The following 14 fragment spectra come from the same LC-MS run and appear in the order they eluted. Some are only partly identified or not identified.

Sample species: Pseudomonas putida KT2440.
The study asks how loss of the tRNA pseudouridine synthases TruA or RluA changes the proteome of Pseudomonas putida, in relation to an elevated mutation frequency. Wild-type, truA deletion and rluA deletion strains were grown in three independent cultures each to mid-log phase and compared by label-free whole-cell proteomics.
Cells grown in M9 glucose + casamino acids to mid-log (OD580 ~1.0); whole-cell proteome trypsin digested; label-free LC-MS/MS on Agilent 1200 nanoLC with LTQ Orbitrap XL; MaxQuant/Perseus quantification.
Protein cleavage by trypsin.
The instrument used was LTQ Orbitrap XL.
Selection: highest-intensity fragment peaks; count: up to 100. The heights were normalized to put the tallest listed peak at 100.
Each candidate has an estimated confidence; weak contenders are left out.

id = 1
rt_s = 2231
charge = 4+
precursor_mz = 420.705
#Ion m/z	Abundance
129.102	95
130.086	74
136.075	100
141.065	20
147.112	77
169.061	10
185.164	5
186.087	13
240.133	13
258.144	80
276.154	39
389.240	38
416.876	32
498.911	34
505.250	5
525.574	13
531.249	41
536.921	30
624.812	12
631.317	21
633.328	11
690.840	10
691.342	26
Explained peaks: y1 +K 147.11; y2 +E 276.15; y3 +I 389.24; y8²⁺ 505.25; y10²⁺ +QK 633.33; y11²⁺ +D 690.84; y12³⁺ +N 498.91; y13³⁺ +N 536.92; b2 +AN 186.09; y1-H2O 129.10; y1-NH3 130.09; y2-H2O 258.14; y10-NH3²⁺ 624.81; b2-NH3 169.06; imm. Y 136.08
Possible identities:
* ANNDQKRDEGYIEK (0.99)

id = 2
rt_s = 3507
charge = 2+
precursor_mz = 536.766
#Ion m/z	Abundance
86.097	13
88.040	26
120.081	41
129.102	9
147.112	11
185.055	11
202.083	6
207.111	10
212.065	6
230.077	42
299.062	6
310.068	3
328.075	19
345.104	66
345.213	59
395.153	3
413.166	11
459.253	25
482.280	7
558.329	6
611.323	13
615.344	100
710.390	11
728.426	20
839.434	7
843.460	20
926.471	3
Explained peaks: y1 +K 147.11; y3 +PT 345.21; y4 +N 459.25; y5 +V 558.33; y6 +G 615.34; y7 +L 728.43; y8 +D 843.46; b2 +DN 230.08; b3 +D 345.10; y1-H2O 129.10; b2-H2O 212.07; b3-NH3 328.08; a1 88.04; a2 202.08; imm. L/I 86.10
Possible identities:
* DNDLGVNPTK (0.99)

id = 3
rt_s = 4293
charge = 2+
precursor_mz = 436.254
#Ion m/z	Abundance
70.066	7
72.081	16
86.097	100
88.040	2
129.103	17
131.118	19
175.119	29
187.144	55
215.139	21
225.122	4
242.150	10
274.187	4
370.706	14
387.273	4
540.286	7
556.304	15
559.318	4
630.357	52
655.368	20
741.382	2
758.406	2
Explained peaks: y1 +R 175.12; y2 +V 274.19; y3 +I 387.27; y5 +GD 559.32; y6 +A 630.36; b2 +IQ 242.15; y7-NH3 741.38; y7-H2O²⁺ 370.71; b2-NH3 225.12; imm. V 72.08; imm. L/I 86.10; imm. D 88.04
Possible identities:
* IQAGDIVR (0.50)
* LQAGDIVR (0.50)
Leucine and isoleucine cannot be told apart here.

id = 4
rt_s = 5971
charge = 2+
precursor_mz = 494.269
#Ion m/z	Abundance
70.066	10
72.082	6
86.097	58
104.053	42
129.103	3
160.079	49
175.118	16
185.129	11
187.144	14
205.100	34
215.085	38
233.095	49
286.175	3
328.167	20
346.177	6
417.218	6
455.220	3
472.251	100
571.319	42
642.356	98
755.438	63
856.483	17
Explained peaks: y1 +R 175.12; y4 +PAE 472.25; y5 +V 571.32; y6 +A 642.36; y7 +I 755.44; y8 +T 856.48; b2 +MT 233.10; b3 +I 346.18; b4 +A 417.22; y4-NH3 455.22; b2-H2O 215.09; b3-H2O 328.17; a2 205.10; internal-IA 185.13; internal-TIA 286.18; imm. P 70.07; imm. V 72.08; imm. L/I 86.10; imm. M 104.05
Possible identities:
* MTIAVPAER (0.99)

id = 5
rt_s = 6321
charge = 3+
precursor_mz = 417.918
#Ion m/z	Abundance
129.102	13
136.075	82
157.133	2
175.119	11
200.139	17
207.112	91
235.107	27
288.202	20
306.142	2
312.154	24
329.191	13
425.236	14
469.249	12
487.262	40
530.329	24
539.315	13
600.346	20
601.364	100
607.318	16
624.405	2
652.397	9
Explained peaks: y1 +R 175.12; y3 +PG 329.19; y5 +GT 487.26; y6 +I 600.35; b5 539.32; b6 +L 652.40; y4-NH3²⁺ 207.11; y5-H2O 469.25; a6 624.41; internal-VPD 312.15; internal-PDVL 425.24
Possible identities:
* KVPDVLIGTPGR (0.90)

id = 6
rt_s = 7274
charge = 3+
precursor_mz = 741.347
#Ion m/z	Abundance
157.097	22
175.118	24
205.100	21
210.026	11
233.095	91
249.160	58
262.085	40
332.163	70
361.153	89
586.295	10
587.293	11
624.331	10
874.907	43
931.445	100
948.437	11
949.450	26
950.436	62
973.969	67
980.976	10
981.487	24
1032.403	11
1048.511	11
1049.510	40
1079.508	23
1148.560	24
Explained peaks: y1 +R 175.12; y16²⁺ 874.91; y17²⁺ +I 931.45; y18²⁺ +V 980.98; b2 +M(+15.99)N 262.09; b3 +V 361.15
Possible identities:
* M(+15.99)NVISAKDHGEAFNMLESGR (0.60)

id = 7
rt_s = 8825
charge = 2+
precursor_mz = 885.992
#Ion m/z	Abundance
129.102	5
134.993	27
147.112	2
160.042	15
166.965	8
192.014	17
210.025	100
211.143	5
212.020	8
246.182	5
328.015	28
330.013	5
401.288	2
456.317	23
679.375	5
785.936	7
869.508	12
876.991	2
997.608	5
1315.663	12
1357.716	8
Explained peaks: y1 +K 147.11; y2 +V 246.18; y4 +PL 456.32; y8 869.51; y9 +K 997.61; y12²⁺ +SSW 679.38; y15²⁺ +GGV 785.94; b13 1315.66; y1-H2O 129.10; p-H2O²⁺ 876.99
Possible identities:
* LSGGVSSWKADNLPLVK (0.90)

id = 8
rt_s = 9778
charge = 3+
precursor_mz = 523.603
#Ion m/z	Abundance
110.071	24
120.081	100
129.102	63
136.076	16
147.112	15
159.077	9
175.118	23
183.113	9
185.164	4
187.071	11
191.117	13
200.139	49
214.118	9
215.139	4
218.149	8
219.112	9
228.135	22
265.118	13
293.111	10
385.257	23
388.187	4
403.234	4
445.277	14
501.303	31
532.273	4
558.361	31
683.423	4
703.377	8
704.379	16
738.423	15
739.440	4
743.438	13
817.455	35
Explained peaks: y1 +K 147.11; y2 +A 218.15; y4 +NL 445.28; y5 +I 558.36; y7 +GQ 743.44; b2 +EY 293.11; y1-H2O 129.10; y2-H2O 200.14; b3-H2O 388.19; a2 265.12; imm. F 120.08; imm. Y 136.08
Possible identities:
* EYIFSDAGQINLAK (0.90)

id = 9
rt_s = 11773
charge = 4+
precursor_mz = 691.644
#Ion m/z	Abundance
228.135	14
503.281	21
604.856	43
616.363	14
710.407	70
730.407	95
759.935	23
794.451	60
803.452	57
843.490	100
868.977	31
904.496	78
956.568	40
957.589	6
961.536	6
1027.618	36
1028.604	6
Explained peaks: y4 503.28; y5 +L 616.36; y6 +N 730.41; y7 +L 843.49; y8 +I 956.57; y9 +A 1027.62; b12²⁺ 604.86; b14²⁺ +PN 710.41; b15²⁺ +V 759.94; b16²⁺ +S 803.45; b17²⁺ +M 868.98; b18²⁺ +A 904.50; b16-H2O²⁺ 794.45; internal-LN 228.14
Possible identities:
* GKLTGNAIRVPTPNVSMAILNLNLEK (0.90)

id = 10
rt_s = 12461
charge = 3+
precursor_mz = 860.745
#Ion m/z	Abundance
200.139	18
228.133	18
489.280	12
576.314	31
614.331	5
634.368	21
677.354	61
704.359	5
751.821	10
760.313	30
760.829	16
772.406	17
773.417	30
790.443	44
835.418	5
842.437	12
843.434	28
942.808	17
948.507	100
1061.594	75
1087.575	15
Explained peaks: y4 489.28; y5 +S 576.31; y6 +T 677.35; y7 +L 790.44; y9 +SA 948.51; y10 +L 1061.59; b2 +QV 228.13; y7-NH3 773.42; a2 200.14
Possible identities:
* QVIDQC(+57.02)SESDSGNVLSALTSSLNR (0.90)

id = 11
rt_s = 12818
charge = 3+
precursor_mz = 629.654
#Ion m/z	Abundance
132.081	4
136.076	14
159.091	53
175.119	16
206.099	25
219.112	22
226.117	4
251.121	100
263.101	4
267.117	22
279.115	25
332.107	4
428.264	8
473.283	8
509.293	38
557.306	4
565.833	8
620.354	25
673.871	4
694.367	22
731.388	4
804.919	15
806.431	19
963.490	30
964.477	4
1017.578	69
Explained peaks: y1 +R 175.12; y4 +GPV 428.26; y5 +E 557.31; y6 +H 694.37; y9 +PLL 1017.58; y9²⁺ 509.29; y10²⁺ +L 565.83; y12²⁺ +TD 673.87; y13²⁺ +D 731.39; y14²⁺ +F 804.92; b2 +MF 279.12; a2 251.12; internal-FD 263.10; internal-DTD 332.11
Possible identities:
* MFFDTDLPLLHEGPVR (0.99)

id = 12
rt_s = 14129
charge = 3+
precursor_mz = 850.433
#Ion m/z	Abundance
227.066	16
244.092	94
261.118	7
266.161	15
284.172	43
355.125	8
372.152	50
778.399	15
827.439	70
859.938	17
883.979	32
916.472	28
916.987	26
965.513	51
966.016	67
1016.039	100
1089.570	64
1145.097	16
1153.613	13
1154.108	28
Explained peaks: y2 +HK 284.17; y13²⁺ 827.44; y14²⁺ +L 883.98; y15²⁺ +Y 965.51; y16²⁺ +T 1016.04; y17²⁺ +F 1089.57; y18²⁺ +Q 1153.61; b2 +DQ 244.09; b3 +Q 372.15; y2-H2O 266.16; y18-NH3²⁺ 1145.10; b2-NH3 227.07; b3-NH3 355.13; y15²⁺+i 966.02; y18²⁺+i 1154.11
Possible identities:
* DQQFTYLGLQTLYDRYFIHK (0.90)

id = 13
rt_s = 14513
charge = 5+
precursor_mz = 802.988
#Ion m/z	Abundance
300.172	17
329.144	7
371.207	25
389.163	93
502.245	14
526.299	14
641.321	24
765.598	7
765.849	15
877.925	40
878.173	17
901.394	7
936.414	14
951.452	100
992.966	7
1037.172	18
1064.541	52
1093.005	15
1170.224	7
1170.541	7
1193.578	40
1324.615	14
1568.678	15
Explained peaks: y4 526.30; y5 +D 641.32; y7 +FY 951.45; y8 +L 1064.54; y9 +E 1193.58; y10 +M 1324.62; y12 +DE 1568.68; b3 +MAW 389.16; b4 +L 502.25; internal-AWL 371.21
Possible identities:
* MAWLAAGAVPGKVEKVDASELATM(+15.99)DEMELFYDHLEK (0.75)
* MAWLAAGAVP(+15.99)GKVEKVDASELATMDEMELFYDHLEK (0.15)
Too few site-determining ions to place the modification firmly.

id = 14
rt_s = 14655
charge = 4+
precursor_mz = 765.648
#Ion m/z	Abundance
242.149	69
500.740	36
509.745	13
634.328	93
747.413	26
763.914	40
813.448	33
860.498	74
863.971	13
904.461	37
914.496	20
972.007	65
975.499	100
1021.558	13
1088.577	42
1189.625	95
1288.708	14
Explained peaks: y13²⁺ 763.91; y14²⁺ +V 813.45; y15²⁺ +T 863.97; y16²⁺ +T 914.50; y17²⁺ +D 972.01; b2 +LQ 242.15; b9²⁺ 509.75; b9-H2O²⁺ 500.74
Possible identities:
* LQHHAAQMTVDTTVQALEQALAELRER (0.90)